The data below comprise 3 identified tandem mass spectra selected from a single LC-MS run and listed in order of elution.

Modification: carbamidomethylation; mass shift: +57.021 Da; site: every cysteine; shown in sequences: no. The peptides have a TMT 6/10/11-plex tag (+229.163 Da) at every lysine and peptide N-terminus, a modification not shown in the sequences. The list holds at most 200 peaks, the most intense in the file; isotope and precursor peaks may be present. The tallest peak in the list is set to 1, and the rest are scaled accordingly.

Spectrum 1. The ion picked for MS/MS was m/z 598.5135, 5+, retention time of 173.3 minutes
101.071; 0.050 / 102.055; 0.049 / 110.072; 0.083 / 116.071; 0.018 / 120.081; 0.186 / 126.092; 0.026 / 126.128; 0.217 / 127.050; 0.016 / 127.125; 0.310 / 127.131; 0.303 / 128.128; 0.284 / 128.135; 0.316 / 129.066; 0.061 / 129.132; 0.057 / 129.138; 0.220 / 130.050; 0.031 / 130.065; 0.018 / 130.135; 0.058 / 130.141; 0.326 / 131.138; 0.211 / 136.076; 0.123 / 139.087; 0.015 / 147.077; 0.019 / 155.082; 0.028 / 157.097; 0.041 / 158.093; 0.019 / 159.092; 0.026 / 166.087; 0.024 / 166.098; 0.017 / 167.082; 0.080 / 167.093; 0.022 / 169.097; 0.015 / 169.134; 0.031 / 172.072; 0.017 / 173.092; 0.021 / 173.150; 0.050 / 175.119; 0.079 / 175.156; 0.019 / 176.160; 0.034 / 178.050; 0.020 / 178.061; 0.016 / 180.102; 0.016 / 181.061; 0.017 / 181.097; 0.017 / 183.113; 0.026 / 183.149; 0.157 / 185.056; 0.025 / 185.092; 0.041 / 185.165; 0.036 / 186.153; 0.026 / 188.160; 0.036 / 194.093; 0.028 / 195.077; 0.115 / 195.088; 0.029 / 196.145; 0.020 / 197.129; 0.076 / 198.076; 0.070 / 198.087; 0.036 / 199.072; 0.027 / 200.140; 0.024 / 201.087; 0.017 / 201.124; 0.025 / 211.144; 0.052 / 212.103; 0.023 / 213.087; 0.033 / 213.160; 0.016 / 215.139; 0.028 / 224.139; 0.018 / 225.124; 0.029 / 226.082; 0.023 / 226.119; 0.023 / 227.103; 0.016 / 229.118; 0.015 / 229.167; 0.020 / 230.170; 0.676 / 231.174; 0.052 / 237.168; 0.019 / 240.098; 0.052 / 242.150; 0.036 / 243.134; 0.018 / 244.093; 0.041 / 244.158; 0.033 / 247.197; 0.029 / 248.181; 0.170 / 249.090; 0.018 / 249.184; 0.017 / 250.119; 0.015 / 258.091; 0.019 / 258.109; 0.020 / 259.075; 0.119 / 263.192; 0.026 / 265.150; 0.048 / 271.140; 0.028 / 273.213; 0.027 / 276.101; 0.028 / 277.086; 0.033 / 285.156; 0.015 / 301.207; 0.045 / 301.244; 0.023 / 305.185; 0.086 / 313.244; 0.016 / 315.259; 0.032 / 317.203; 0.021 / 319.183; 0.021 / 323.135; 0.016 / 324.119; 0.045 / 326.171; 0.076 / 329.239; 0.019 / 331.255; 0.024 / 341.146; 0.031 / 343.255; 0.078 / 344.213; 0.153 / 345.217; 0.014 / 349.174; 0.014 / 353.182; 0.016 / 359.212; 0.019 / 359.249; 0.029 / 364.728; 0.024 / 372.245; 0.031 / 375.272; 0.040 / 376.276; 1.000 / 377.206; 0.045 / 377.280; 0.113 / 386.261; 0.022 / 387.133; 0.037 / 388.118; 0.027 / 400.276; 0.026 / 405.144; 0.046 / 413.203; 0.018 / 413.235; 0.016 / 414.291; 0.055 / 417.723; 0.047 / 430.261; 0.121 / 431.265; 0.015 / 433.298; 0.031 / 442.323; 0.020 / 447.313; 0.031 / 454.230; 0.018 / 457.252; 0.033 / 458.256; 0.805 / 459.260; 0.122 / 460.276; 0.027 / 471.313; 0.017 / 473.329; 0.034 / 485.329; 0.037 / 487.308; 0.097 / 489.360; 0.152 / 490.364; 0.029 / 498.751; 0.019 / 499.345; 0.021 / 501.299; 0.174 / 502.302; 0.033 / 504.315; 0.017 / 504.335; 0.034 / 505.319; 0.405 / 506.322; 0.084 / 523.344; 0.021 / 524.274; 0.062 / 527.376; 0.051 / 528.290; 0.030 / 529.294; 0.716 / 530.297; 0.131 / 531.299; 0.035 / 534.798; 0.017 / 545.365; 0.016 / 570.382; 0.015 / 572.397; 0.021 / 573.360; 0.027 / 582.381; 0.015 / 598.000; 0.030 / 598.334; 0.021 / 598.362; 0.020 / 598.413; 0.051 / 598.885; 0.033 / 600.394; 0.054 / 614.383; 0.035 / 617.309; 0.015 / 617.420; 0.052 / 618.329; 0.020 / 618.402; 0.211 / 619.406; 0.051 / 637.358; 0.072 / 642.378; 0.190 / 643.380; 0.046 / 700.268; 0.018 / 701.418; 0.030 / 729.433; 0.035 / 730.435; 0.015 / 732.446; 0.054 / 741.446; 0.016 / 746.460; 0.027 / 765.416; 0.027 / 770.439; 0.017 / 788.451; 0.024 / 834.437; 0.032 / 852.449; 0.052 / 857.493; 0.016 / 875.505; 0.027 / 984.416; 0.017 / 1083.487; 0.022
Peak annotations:
m/z 376.276: y1+ +K
m/z 505.319: y2+ +E
m/z 618.402: y3+ +L
m/z 746.460: y4+ +Q
m/z 875.505: y5+ +E
m/z 344.213: b1+ +N
m/z 458.256: b2+ +N
m/z 529.294: b3+ +A
m/z 642.378: b4+ +I
m/z 741.446: b5+ +V
m/z 359.249: y1-NH3+
m/z 487.308: y2-H2O+
m/z 244.158: y2-H2O++
m/z 600.394: y3-H2O+
m/z 729.433: y4-NH3+
m/z 364.728: y4-H2O++
m/z 857.493: y5-H2O+
m/z 430.261: a2+
m/z 501.299: a3+
m/z 614.383: a4+
m/z 157.097: int VG
m/z 167.093: int GH-CO
m/z 172.072: int GN
m/z 185.165: int IV-CO
m/z 195.088: int GH
m/z 213.160: int IV
m/z 215.139: int EI-CO
m/z 225.124: int EI-H2O
m/z 226.082: int NE-H2O
m/z 240.098: int EQ-H2O
m/z 242.150: int IQ
m/z 243.134: int EI
m/z 244.093: int NE
m/z 249.090: int M[Oxidation]E-CO
m/z 258.109: int EQ
m/z 259.075: int M[Oxidation]E-H2O
m/z 271.140: int VGN
m/z 276.101: int QM[Oxidation]
m/z 277.086: int M[Oxidation]E
m/z 285.156: int GNI
m/z 387.133: int QM[Oxidation]E-H2O
m/z 405.144: int QM[Oxidation]E
m/z 101.071: imm. Q
m/z 102.055: imm. E
m/z 110.072: imm. H
m/z 120.081: imm. F
m/z 230.170: cleaved tag
m/z 126.128: tag reporter
m/z 127.125: tag reporter
m/z 127.131: tag reporter
m/z 128.128: tag reporter
m/z 128.135: tag reporter
m/z 129.132: tag reporter
m/z 129.138: tag reporter
m/z 130.135: tag reporter
m/z 130.141: tag reporter
m/z 131.138: tag reporter
m/z 231.174: cleaved tag M+1
m/z 345.217: b1+ M+1
m/z 377.280: y1+ M+1
m/z 431.265: a2+ M+1
m/z 459.260: b2+ M+1
m/z 502.302: a3+ M+1
m/z 506.322: y2+ M+1
m/z 530.297: b3+ M+1
m/z 531.299: b3+ M+2
m/z 619.406: y3+ M+1
m/z 643.380: b4+ M+1
m/z 730.435: y4-NH3+ M+1
Call: NNAIVGNIGHFDNEIQM[Oxidation]EQLEK picked at isotope +1 (highly likely, 85%)
Molecular formula: C123[13C]8H209N33[15N]2O42S
Monoisotopic mass: 2986.5224 Da
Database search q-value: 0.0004

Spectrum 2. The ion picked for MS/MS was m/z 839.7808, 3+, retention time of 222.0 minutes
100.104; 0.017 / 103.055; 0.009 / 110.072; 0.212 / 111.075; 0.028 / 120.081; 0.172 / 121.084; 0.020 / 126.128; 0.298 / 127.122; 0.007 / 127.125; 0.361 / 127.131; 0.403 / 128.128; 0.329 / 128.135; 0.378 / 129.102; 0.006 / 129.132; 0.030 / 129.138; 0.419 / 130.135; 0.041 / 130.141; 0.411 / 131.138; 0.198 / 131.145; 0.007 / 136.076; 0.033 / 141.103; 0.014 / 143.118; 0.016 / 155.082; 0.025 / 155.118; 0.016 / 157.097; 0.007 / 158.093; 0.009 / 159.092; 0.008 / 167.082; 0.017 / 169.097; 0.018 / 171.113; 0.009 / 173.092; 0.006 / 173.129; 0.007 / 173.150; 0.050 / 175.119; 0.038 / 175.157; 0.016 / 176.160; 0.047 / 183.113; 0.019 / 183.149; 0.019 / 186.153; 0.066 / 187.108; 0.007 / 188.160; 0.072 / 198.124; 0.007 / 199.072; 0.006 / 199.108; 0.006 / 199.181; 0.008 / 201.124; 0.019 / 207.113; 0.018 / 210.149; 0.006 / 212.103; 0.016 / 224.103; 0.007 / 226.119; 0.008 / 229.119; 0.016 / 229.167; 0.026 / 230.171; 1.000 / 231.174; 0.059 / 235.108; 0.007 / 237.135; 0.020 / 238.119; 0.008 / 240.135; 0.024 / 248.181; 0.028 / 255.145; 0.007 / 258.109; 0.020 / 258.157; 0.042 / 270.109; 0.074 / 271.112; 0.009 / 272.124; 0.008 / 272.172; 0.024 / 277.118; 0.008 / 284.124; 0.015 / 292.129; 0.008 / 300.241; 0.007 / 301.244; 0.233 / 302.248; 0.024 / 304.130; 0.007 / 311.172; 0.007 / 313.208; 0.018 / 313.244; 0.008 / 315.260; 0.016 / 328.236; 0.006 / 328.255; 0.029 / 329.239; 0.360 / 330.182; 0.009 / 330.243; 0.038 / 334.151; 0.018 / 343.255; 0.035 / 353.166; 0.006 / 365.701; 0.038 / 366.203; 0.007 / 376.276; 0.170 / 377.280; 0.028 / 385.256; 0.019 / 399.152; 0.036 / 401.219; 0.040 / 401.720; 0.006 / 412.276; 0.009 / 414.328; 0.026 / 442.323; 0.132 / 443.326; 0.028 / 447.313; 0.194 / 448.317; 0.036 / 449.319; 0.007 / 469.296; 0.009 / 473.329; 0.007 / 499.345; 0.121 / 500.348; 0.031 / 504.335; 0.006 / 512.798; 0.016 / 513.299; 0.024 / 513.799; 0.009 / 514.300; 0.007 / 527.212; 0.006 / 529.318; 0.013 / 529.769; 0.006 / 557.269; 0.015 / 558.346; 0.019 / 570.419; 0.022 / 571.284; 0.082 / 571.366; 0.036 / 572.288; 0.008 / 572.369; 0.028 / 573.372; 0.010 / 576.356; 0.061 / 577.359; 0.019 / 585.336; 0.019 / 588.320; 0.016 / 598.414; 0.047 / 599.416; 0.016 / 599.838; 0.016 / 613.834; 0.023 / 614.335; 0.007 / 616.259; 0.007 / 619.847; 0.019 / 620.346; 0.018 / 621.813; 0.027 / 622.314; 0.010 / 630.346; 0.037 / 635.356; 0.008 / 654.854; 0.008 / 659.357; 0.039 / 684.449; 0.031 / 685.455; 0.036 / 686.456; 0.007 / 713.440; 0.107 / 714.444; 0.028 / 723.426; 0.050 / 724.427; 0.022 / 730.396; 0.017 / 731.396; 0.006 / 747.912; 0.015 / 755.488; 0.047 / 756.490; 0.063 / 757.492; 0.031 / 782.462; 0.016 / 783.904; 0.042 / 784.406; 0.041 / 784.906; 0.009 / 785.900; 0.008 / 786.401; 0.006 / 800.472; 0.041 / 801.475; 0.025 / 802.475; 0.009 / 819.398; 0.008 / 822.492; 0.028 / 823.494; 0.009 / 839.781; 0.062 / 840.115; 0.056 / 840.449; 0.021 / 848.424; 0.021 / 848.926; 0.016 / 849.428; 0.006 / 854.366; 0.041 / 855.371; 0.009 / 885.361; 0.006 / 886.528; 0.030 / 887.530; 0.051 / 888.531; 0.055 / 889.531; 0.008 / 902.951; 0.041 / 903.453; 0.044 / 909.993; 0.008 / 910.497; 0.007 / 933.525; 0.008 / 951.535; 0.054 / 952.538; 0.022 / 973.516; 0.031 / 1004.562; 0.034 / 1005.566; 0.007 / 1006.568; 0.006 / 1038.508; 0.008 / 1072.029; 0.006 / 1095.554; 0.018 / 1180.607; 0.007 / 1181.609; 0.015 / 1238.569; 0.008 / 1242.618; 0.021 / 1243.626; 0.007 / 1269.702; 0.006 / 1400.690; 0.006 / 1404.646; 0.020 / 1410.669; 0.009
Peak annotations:
m/z 376.276: y1+ +K
m/z 447.313: y2+ +A
m/z 576.356: y3+ +E
m/z 723.426: y4+ +F
m/z 822.492: y5+ +V
m/z 951.535: y6+ +E
m/z 1242.618: y9+ +PGD[Cation:Na]
m/z 621.813: y9++
m/z 1400.690: y11+ +SA
m/z 785.900: y13++ +GL
m/z 902.951: y15++ +SF
m/z 1038.508: y18++ +GVD
m/z 329.239: b1+ +V
m/z 442.323: b2+ +L
m/z 499.345: b3+ +G
m/z 598.414: b4+ +V
m/z 713.440: b5+ +D
m/z 800.472: b6+ +S
m/z 1004.562: b8+ +FG
m/z 558.346: y3-H2O+
m/z 933.525: y6-H2O+
m/z 782.462: b6-H2O+
m/z 301.244: a1+
m/z 414.328: a2+
m/z 570.419: a4+
m/z 839.781: p+++
m/z 226.119: int APG
m/z 272.124: int GVD
m/z 292.129: int SFG
m/z 120.081: imm. F
m/z 230.171: cleaved tag
m/z 126.128: tag reporter
m/z 127.122: tag reporter
m/z 127.125: tag reporter
m/z 127.131: tag reporter
m/z 128.128: tag reporter
m/z 128.135: tag reporter
m/z 129.132: tag reporter
m/z 129.138: tag reporter
m/z 130.135: tag reporter
m/z 130.141: tag reporter
m/z 131.138: tag reporter
m/z 131.145: tag reporter
m/z 121.084: imm. F M+1
m/z 231.174: cleaved tag M+1
m/z 302.248: a1+ M+1
m/z 330.243: b1+ M+1
m/z 377.280: y1+ M+1
m/z 443.326: b2+ M+1
m/z 448.317: y2+ M+1
m/z 449.319: y2+ M+2
m/z 500.348: b3+ M+1
m/z 577.359: y3+ M+1
m/z 599.416: b4+ M+1
m/z 622.314: y9++ M+1
m/z 714.444: b5+ M+1
m/z 724.427: y4+ M+1
m/z 786.401: y13++ M+1
m/z 801.475: b6+ M+1
m/z 802.475: b6+ M+2
m/z 823.494: y5+ M+1
m/z 840.115: p+++ M+1
m/z 840.449: p+++ M+2
m/z 903.453: y15++ M+1
m/z 952.538: y6+ M+1
m/z 1005.566: b8+ M+1
m/z 1006.568: b8+ M+2
m/z 1243.626: y9+ M+1
Call: VLGVDSFGLSAPGDEVFEAK plus a sodium ion in place of a proton (+21.982 Da), site not determined (highly likely, 90%)
Taxon: Emiliania huxleyi

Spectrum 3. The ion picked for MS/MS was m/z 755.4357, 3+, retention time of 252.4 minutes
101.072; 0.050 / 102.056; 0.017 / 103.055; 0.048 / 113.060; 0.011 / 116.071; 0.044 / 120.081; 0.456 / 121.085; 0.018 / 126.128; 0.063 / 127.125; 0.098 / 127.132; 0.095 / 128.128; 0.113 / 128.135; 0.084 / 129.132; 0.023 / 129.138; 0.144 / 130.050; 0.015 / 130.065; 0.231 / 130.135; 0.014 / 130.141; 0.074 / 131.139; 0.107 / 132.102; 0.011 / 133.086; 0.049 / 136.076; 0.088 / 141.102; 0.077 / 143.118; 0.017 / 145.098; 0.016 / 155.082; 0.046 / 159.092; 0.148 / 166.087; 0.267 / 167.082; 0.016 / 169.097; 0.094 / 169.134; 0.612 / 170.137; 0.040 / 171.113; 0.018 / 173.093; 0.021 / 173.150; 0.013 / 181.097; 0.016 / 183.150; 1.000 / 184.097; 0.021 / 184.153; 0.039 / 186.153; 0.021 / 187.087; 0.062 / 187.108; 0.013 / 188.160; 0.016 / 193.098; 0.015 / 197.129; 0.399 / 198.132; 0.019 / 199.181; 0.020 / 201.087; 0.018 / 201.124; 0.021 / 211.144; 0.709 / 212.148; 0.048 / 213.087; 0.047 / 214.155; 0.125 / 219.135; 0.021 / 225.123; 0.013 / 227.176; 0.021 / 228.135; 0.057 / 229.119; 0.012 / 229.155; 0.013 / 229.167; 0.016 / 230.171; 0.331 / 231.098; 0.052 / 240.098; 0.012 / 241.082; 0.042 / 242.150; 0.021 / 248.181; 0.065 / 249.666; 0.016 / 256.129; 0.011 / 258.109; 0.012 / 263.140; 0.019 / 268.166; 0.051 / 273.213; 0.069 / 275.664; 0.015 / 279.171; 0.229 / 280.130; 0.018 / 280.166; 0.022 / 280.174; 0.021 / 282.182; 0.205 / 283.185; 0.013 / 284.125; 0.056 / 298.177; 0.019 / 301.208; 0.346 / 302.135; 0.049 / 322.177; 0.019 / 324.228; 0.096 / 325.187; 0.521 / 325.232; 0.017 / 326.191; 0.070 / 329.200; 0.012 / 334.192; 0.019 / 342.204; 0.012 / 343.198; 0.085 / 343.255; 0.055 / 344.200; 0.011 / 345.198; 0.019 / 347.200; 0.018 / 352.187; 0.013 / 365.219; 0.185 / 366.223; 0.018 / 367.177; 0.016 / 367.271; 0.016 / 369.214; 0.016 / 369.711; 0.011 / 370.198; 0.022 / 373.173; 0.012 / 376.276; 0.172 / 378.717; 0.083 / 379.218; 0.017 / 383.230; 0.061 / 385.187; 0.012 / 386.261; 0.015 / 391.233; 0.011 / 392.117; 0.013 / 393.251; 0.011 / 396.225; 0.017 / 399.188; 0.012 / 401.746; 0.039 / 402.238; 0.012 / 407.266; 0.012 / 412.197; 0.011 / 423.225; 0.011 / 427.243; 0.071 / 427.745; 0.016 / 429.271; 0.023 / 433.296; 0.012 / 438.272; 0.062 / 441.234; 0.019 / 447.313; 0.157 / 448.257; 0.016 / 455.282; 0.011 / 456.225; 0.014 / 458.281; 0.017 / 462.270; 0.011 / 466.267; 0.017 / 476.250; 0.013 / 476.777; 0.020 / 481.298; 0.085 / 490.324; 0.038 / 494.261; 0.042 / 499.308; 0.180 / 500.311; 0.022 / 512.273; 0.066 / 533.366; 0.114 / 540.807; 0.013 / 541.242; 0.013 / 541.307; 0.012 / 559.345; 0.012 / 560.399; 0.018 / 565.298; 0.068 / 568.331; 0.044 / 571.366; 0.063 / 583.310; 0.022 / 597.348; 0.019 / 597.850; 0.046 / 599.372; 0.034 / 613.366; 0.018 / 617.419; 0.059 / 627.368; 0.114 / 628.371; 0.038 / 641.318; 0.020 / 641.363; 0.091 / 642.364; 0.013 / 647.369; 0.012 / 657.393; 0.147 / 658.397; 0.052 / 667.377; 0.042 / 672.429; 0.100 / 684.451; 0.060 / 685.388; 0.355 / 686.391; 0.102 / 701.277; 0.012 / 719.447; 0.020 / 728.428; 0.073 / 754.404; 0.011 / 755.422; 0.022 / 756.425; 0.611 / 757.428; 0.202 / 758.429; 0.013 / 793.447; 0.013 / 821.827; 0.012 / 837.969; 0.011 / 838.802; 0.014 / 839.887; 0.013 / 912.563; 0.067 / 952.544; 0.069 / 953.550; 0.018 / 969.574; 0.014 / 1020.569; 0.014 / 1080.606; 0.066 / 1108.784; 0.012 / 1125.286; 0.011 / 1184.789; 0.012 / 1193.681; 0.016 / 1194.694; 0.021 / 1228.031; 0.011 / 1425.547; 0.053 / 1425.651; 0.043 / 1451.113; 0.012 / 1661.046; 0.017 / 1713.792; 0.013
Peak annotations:
m/z 166.087: y1+ +F
m/z 279.171: y2+ +L
m/z 301.208: b1+ +A
m/z 499.308: b3+ +PT
m/z 685.388: b4+ +W
m/z 952.544: b7+ +APV
m/z 1080.606: b8+ +Q
m/z 1193.681: b9+ +L
m/z 481.298: b3-H2O+
m/z 667.377: b4-H2O+
m/z 273.213: a1+
m/z 657.393: a4+
m/z 268.166: int APV
m/z 282.182: int PLA
m/z 284.125: int ATE-H2O
m/z 302.135: int ATE
m/z 324.228: int LPL
m/z 325.187: int PVQ
m/z 367.177: int PTW-H2O
m/z 373.173: int ATEA
m/z 383.230: int PLAT
m/z 385.187: int PTW
m/z 396.225: int APVQ
m/z 399.188: int TEAP
m/z 438.272: int PVQL
m/z 456.225: int PTWA
m/z 512.273: int PLATE
m/z 583.310: int PLATEA
m/z 101.072: imm. Q
m/z 102.056: imm. E
m/z 120.081: imm. F
m/z 159.092: imm. W
m/z 230.171: cleaved tag
m/z 126.128: tag reporter
m/z 127.125: tag reporter
m/z 127.132: tag reporter
m/z 128.128: tag reporter
m/z 128.135: tag reporter
m/z 129.132: tag reporter
m/z 129.138: tag reporter
m/z 130.135: tag reporter
m/z 130.141: tag reporter
m/z 131.139: tag reporter
m/z 121.085: imm. F M+1
m/z 280.174: y2+ M+1
m/z 283.185: int PLA M+1
m/z 325.232: int LPL M+1
m/z 326.191: int PVQ M+1
m/z 500.311: b3+ M+1
m/z 658.397: a4+ M+1
m/z 686.391: b4+ M+1
m/z 953.550: b7+ M+1
m/z 1194.694: b9+ M+1
Call: APTWAPVQLPLATEAPILF (highly likely, 90%)
Molecular formula: C107[13C]4H171N22[15N]O27
Monoisotopic mass: 2263.2819 Da
Error: +1.5 ppm
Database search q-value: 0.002
Termini: one end was not made by the enzyme

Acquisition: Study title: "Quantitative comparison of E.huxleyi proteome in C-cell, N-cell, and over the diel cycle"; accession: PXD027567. The biological material was derived from Emiliania huxleyi. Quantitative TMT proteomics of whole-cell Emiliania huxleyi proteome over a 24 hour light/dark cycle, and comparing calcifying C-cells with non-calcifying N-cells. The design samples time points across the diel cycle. The protease used was trypsin. The spectra come from Q Exactive HF, and fragmentation was by HCD.